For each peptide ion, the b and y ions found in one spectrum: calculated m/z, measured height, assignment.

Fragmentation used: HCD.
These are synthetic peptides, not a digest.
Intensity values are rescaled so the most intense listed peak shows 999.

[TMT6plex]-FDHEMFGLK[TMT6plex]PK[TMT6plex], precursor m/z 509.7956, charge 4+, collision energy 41
315.166[430] (b3^2)
376.276[240] (y1)
377.239[60] (b1)
379.687[360] (b4^2)
415.797[90] (y3^2)
445.207[60] (b5^2)
472.339[70] (y4^2)
473.328[549] (y2)
492.266[999] (b2)
500.850[280] (y5^2)
547.252[10] (b7^2)
574.384[290] (y6^2)
629.324[290] (b3)
639.904[150] (y7^2)
704.425[40] (y8^2)
758.367[90] (b4)
782.423[10] (b9^2)
830.586[10] (y3)
889.408[10] (b5)
1093.497[10] (b7)
1563.839[20] (b9)

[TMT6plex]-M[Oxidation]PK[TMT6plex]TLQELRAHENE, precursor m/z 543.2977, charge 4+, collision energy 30
148.060[258] (y1)
262.103[333] (y2)
377.206[43] (b1)
391.146[75] (y3)
416.262[43] (b3^2)
434.717[365] (y7^2)
466.786[75] (b4^2)
524.650[86] (b9^3)
548.329[86] (b10^3)
587.357[32] (b6^2)
594.015[999] (b11^3)
598.662[64] (y13^3)
637.029[967] (b12^3)
651.878[354] (b7^2)
675.043[451] (b13^3)
997.470[21] (y8)

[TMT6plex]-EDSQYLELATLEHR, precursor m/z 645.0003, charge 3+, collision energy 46
175.119[410] (y1)
312.178[360] (y2)
359.213[130] (b1)
441.220[70] (y3)
474.240[509] (b2)
554.305[70] (y4)
561.272[350] (b3)
655.352[130] (y5)
689.330[999] (b4)
726.389[190] (y6)
839.473[100] (y7)
852.394[400] (b5)
965.478[60] (b6)
968.516[70] (y8)
1081.600[10] (y9)
1094.520[50] (b7)